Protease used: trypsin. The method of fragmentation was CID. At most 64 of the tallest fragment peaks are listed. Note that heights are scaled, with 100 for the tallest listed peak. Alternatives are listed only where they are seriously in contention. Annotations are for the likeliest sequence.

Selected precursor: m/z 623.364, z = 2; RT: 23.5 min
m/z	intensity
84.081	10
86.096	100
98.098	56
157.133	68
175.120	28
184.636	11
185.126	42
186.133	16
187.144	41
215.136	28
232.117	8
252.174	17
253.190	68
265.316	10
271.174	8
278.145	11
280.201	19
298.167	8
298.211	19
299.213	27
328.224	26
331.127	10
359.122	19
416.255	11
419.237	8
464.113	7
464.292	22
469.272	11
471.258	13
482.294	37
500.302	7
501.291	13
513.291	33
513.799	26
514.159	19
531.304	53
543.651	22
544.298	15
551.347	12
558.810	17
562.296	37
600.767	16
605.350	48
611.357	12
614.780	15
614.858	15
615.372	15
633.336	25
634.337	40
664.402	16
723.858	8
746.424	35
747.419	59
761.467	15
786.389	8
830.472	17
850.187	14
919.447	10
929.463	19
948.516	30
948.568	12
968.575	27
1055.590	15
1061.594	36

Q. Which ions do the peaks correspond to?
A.
y(5)	562.296
y(6) +A	633.336
y(7) +I	746.424
y(9) +TT	948.516
y(10) +I	1061.594
y(10)++	531.304
b(2) +AL	185.126
b(3) +I	298.211
b(5) +TT	500.302
b(10)	968.575
b(3)-H2O	280.201
b(5)-H2O	482.294
a(2)	157.133
prec-NH3++	614.858
internal LIT	328.224
K-NH3 immonium	84.081
L/I immonium	86.096

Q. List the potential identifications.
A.
  ALITTIANVAMK [99%]